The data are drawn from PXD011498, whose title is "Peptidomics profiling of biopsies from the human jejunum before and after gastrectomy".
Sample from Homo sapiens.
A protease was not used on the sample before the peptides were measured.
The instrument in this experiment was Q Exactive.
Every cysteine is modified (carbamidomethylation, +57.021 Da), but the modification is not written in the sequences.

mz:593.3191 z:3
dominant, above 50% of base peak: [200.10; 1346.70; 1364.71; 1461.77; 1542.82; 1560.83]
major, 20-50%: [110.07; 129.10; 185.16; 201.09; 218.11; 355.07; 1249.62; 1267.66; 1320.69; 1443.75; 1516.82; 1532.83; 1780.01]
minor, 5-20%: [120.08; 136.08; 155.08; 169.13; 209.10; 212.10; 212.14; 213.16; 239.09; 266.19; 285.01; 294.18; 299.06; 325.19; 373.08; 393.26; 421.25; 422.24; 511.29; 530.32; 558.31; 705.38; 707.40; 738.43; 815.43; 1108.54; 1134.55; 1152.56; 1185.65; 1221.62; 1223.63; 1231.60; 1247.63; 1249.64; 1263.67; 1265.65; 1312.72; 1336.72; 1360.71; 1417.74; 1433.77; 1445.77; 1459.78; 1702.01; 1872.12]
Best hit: VLAHHFGKEFTPPVQA
Confidence: firm
Modifications: none | Elemental formula: C84H124N22O21 | Precursor error: +2.4 ppm | Share of listed intensity explained: 63% | Cleavages seen: 8 of 15 | Species: Homo sapiens | Neutral mass: 1776.935 Da | Stretches of unproven order: V1-L2, A3-H4, G7-T11, Q15-A16
Peak labels: 1364.71 is b12, 1461.77 is b13, 1346.70 is b12-H2O, 1542.82 is b14-H2O, 1560.83 is b14, 200.10 is y2-H2O, 201.09 is y2-NH3, 1443.75 is b13-H2O, 1267.66 is b11, 218.11 is y2, 185.16 is a2, 1532.83 is a14, 110.07 is Imm-H, 213.16 is b2, 294.18 is internal-PPV, 1249.64 is b11-H2O, 1336.72 is a12, 558.31 is b5, 705.38 is b6, 120.08 is Imm-F, 511.29 is y5, 422.24 is internal-PPVQ, 421.25 is b4, 1433.77 is a13, 325.19 is internal-PVQ, 209.10 is internal-AH, 393.26 is a4, 266.19 is b3-H2O, 530.32 is a5